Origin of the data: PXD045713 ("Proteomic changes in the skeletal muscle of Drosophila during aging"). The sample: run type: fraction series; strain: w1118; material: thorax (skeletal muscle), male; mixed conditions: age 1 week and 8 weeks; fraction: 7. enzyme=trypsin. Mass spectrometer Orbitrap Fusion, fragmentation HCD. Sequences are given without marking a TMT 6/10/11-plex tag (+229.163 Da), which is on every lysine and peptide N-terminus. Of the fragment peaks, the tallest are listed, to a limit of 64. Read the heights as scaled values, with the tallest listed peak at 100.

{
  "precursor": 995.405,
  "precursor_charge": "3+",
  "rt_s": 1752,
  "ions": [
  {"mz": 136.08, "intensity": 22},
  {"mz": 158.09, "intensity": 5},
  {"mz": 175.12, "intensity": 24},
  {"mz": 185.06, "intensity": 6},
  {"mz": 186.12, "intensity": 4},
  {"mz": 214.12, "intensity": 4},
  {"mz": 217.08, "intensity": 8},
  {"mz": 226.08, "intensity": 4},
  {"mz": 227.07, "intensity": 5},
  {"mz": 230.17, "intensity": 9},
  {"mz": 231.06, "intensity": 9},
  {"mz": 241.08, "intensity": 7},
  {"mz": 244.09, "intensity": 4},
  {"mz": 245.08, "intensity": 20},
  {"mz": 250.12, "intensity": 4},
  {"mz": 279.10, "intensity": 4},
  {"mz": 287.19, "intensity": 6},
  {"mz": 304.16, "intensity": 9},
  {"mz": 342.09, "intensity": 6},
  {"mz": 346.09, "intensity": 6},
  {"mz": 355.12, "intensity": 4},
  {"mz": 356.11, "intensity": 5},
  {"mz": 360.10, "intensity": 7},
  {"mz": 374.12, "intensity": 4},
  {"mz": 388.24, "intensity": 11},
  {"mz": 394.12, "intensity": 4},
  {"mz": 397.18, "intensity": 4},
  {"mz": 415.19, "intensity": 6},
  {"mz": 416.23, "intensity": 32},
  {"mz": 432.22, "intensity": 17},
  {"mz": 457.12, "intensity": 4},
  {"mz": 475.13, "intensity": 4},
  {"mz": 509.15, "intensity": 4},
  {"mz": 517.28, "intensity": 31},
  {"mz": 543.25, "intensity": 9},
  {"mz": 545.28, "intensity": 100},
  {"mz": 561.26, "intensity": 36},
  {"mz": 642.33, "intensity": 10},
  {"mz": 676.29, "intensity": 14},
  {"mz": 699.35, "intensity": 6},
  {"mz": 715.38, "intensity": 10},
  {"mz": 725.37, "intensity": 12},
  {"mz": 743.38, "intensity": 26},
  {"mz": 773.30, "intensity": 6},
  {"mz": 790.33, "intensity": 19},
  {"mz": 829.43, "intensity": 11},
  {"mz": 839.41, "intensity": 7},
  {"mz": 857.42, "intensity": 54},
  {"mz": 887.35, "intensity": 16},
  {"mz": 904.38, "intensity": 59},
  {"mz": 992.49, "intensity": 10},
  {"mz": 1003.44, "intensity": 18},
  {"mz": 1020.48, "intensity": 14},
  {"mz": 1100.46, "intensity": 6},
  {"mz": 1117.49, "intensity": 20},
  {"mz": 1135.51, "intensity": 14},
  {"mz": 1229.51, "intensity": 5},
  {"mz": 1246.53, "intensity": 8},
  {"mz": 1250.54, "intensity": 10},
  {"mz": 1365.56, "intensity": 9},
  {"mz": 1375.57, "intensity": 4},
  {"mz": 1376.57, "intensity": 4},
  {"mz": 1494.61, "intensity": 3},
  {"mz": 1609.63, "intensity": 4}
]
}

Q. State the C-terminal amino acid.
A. The residue is arginine (R).

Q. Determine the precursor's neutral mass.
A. 2983.193 Da, the result of (m/z minus 1.00728) times 3.

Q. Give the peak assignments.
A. 175.12 (y1+ +R), 304.16 (y2+ +E), 432.22 (y3+ +Q), 561.26 (y4+ +E), 676.29 (y5+ +D), 790.33 (y6+ +N), 904.38 (y7+ +N), 1003.44 (y8+ +V), 1117.49 (y9+ +N), 1246.53 (y10+ +E), 1375.57 (y11+ +E), 287.19 (b1+ +G), 416.23 (b2+ +E), 545.28 (b3+ +E), 642.33 (b4+ +P), 743.38 (b5+ +T), 857.42 (b6+ +N), 1020.48 (b7+ +Y), 1135.51 (b8+ +D), 1250.54 (b9+ +D), 1365.56 (b10+ +D), 1494.61 (b11+ +E), 1609.63 (b12+ +D), 158.09 (y1-NH3+), 415.19 (y3-NH3+), 543.25 (y4-H2O+), 773.30 (y6-NH3+), 887.35 (y7-NH3+), 1100.46 (y9-NH3+), 1229.51 (y10-NH3+), 725.37 (b5-H2O+), 839.41 (b6-H2O+), 388.24 (a2+), 517.28 (a3+), 715.38 (a5+), 829.43 (a6+), 992.49 (a7+), 186.12 (int NV-CO), 214.12 (int NV), 217.08 (int DE-CO), 226.08 (int EN-H2O), 227.07 (int DE-H2O), 231.06 (int DD), 244.09 (int EN), 245.08 (int DE), 279.10 (int YD), 342.09 (int DDE-H2O), 346.09 (int DDD), 356.11 (int EDE-H2O), 360.10 (int DDE), 374.12 (int EDE), 394.12 (int YDD), 475.13 (int DDDE), 509.15 (int YDDD), 136.08 (imm Y), 230.17 (cleaved tag), 1376.57 (y11+ isotope)

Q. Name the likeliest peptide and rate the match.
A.
1. GEEPTNYDDDEDEENVNNDEQER: 99%

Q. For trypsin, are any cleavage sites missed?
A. None.

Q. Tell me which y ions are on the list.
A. y1, y2, y3, y4, y5, y6, y7, y8, y9, y10 and y11.

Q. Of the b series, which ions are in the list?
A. b1, b2, b3, b4, b5, b6, b7, b8, b9, b10, b11 and b12.